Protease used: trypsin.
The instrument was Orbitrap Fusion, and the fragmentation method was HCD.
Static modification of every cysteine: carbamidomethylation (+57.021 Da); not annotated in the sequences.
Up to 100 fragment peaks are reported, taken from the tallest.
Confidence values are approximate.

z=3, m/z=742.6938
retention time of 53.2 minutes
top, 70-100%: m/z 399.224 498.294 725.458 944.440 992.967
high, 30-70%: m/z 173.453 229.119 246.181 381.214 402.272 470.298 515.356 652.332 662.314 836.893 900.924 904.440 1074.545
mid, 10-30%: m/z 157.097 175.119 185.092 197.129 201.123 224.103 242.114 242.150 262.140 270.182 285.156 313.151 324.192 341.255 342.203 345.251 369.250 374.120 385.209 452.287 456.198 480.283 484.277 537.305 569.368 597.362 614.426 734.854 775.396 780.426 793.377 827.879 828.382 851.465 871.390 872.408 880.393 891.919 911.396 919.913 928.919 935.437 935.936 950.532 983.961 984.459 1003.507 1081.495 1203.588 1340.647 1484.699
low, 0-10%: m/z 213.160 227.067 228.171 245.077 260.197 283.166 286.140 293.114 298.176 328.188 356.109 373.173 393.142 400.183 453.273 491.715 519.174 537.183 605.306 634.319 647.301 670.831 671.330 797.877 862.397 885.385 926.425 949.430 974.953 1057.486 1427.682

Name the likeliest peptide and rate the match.
AAVPSGASTGSHEAVELRDEDK [99%]

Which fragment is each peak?
224.103	internal-PSG-H2O
242.114	internal-PSG
242.150	b3
262.140	y2
313.151	internal-PSGA
324.192	internal-VEL-H2O
342.203	internal-VEL
373.173	y3-H2O
400.183	internal-PSGAS
662.314	y5
670.831	y11²⁺
671.330	y11²⁺ isotope
775.396	y6
793.377	y14²⁺
828.382	y15-NH3²⁺
836.893	y15²⁺
872.408	y16²⁺
891.919	y17-H2O²⁺
900.924	y17²⁺
904.440	y7
935.437	y18-H2O²⁺
935.936	y18-H2O²⁺ isotope
944.440	y18²⁺
983.961	y19-H2O²⁺
984.459	y19-NH3²⁺
992.967	y19²⁺
1003.507	y8
1074.545	y9
1203.588	y10
1340.647	y11
1427.682	y12
1484.699	y13